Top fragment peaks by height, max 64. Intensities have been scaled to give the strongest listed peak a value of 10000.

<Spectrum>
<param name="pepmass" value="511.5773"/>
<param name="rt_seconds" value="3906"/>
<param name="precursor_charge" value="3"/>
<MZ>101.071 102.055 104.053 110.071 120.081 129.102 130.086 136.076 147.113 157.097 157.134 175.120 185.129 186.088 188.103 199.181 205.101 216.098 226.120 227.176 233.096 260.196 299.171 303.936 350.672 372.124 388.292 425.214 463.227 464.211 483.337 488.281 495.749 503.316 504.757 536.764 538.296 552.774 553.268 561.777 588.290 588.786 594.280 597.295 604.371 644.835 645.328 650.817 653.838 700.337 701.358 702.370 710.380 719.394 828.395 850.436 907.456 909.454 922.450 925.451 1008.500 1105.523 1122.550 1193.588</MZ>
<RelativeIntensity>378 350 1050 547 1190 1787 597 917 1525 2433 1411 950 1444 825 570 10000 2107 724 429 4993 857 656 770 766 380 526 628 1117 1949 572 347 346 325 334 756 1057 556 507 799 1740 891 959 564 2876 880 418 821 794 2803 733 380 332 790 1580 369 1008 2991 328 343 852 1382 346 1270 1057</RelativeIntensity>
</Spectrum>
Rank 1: TMLDFPQHVSSDR, very strong, 99%
Modifications: none | Chemical formula: C65H101N19O22S | Calculated monoisotopic mass: 1531.7089 Da | Mass error: +0.7 ppm | Cleavages seen: 8 of 12 | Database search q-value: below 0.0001 | Source protein: Neurolysin, mitochondrial (Nln, Q91YP2) | Species: Mus musculus | Residues whose order the peaks leave open: T1-M2, H8-V9, S10-D12
Assignments: 175.120 = y1; 464.211 = y4; 700.337 = y6; 350.672 = y6 2+; 828.395 = y7; 925.451 = y8; 463.227 = y8 2+; 536.764 = y9 2+; 594.280 = y10 2+; 650.817 = y11 2+; 233.096 = b2; 205.101 = a2; 101.071 = immonium Q; 104.053 = immonium M; 110.071 = immonium H; 120.081 = immonium F

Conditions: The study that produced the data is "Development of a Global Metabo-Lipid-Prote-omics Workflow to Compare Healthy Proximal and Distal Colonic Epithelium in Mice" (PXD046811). Taxonomy: Mus musculus. Sample details: genotype: wild type; health: healthy. Peptides were produced with trypsin as the protease. The mass spectrometer used was Q Exactive HF-X, with HCD as the fragmentation method.